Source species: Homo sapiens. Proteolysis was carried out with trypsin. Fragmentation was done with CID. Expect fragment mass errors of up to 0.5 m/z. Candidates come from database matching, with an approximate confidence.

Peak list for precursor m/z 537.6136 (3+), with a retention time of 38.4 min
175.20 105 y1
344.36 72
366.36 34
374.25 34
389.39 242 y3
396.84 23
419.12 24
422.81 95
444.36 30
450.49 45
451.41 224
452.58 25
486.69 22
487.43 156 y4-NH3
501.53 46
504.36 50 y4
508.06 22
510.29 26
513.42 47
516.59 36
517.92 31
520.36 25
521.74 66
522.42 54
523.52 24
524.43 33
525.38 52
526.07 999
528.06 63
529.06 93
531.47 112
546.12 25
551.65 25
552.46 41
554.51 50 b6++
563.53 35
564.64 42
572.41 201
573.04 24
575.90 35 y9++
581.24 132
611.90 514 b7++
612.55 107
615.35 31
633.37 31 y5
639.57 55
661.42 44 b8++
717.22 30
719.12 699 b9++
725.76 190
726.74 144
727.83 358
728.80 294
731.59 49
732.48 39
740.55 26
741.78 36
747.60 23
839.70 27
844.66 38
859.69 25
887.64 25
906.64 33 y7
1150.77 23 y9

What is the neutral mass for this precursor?
Evaluating 3 × (m/z − 1.00728) gives 1609.819 Da.

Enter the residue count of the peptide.
10 amino acid residues.

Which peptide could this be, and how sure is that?
[+304.2071]-RPFSWEDVDR (confidence 99%)

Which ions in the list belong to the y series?
y1, y3, y4, y5, y7 and y9.

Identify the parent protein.
Bromodomain-containing protein 1 (BRD1, O95696), residues 693 to 702.

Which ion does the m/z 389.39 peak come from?
The m/z 389.39 peak is y3, meaning the last 3 residues (VDR), charge 1+.